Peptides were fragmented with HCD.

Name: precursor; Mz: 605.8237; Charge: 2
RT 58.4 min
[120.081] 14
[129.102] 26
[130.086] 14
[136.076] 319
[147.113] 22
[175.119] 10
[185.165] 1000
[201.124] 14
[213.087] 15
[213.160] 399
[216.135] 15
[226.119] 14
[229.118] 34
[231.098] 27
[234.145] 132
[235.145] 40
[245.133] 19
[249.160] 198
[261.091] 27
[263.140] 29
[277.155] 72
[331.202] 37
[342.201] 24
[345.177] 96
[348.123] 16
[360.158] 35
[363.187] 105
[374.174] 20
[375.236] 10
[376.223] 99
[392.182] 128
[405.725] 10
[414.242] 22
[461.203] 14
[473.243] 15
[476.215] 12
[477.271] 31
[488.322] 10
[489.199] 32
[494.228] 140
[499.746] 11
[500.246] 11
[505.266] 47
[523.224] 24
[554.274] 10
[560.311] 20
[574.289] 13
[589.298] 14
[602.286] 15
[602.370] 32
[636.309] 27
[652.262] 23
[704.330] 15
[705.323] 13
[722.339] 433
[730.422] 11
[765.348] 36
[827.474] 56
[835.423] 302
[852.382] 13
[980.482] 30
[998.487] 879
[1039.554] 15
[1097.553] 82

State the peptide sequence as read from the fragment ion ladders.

The neutral mass is 1209.633 Da for the 2+ precursor at m/z 605.8237.

y ions, from the C-terminus, starting at water plus a proton (19.018):
y1 147.113: +128.095 = K
y2 234.145: +87.032 = S
y3 363.187: +129.042 = E
y4 494.228: +131.041 = M
y6 722.339: +228.111 = a gap that fits D + L/I, or E + V, or M + P (order open)
y7 835.423: +113.084 = L/I
y8 998.487: +163.064 = Y
y9 1097.553: +99.066 = V
Whole peptide (MH+) minus the last y ion: 113.09 = L/I

The b series is read from the N-terminus and starts from a proton (1.007):
b2 213.160: +212.153 = a gap that fits L/I + V (order open)
b3 376.223: +163.063 = Y

Partial sequence: LVYL[gap 228.111]MESK. I and L are not distinguished.

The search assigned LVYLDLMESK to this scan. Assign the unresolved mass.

DL weighs 228.111, for the gap of 228.111.
Its calculated mass is 1209.632 Da, and the precursor gives 1209.633.

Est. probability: 99%
Marked peaks: y1-H2O = 129.102, y1-NH3 = 130.086, immonium Y = 136.076, y1 = 147.113, a2 = 185.165, int(LD-CO) = 201.124, b2 = 213.160, y2-H2O = 216.135, int(LD) = 229.118, y2 = 234.145, int(VY-CO) = 235.145, int(LM) = 245.133, int(YL-CO) = 249.160, int(ME) = 261.091, int(VY) = 263.140, int(YL) = 277.155, int(LDL) = 342.201, y3-H2O = 345.177, int(MES) = 348.123, int(DLM) = 360.158, y3 = 363.187, int(LME) = 374.174, b3 = 376.223, int(YLD) = 392.182, int(LMES) = 461.203, int(LDLM) = 473.243, y4-H2O = 476.215, int(DLME) = 489.199, y4 = 494.228, y8++ = 499.746, y8++ 13C = 500.246, int(YLDL) = 505.266, y5-H2O = 589.298, y6-H2O = 704.330, y6 = 722.339, y7 = 835.423, y8-H2O = 980.482, y8 = 998.487, y9 = 1097.553